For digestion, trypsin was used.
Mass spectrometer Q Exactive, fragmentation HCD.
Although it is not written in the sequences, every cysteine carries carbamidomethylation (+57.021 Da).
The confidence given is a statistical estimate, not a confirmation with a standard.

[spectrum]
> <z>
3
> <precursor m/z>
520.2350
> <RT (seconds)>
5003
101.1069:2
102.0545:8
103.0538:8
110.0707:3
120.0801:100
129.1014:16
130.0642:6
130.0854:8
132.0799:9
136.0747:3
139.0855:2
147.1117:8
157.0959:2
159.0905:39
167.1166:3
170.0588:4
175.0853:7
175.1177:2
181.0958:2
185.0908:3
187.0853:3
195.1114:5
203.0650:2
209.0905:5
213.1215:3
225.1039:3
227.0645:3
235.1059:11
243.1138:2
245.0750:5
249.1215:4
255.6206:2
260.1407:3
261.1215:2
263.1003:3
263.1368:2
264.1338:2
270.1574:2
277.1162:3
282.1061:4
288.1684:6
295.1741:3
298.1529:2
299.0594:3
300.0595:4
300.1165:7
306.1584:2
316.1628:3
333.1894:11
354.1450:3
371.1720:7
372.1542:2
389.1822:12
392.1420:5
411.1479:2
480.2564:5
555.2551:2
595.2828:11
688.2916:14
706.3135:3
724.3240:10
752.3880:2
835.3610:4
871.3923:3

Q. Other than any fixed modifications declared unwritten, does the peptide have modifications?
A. No.

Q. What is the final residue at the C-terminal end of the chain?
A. K, that is, lysine.

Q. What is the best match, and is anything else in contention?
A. KMEPSDFEDFWK - very high

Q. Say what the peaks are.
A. {"a1": 101.1069, "imm(E)": 102.0545, "imm(F)": 120.0801, "y1-H2O": 129.1014, "y1-NH3": 130.0854, "y1": 147.1117, "int. PS-CO": 157.0959, "imm(W)": 159.0905, "int. PS": 185.0908, "int. SD": 203.0650, "int. ED-H2O": 227.0645, "b4-NH3++": 235.1059, "b2-NH3": 243.1138, "int. ED": 245.0750, "int. FE-CO": 249.1215, "b2": 260.1407, "int. DF": 263.1003, "int. FE": 277.1162, "int. PSD-H2O": 282.1061, "int. PSD": 300.1165, "y2-NH3": 316.1628, "y2": 333.1894, "b3-H2O": 371.1720, "b3-NH3": 372.1542, "b3": 389.1822, "int. DFE": 392.1420, "y3": 480.2564, "b5-H2O": 555.2551, "y4": 595.2828, "b6": 688.2916, "y5-H2O": 706.3135, "y5": 724.3240, "b7": 835.3610, "y6": 871.3923}

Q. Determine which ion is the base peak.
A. The peak at m/z 120.0801 is the ion imm(F), which here means the immonium ion of phenylalanine.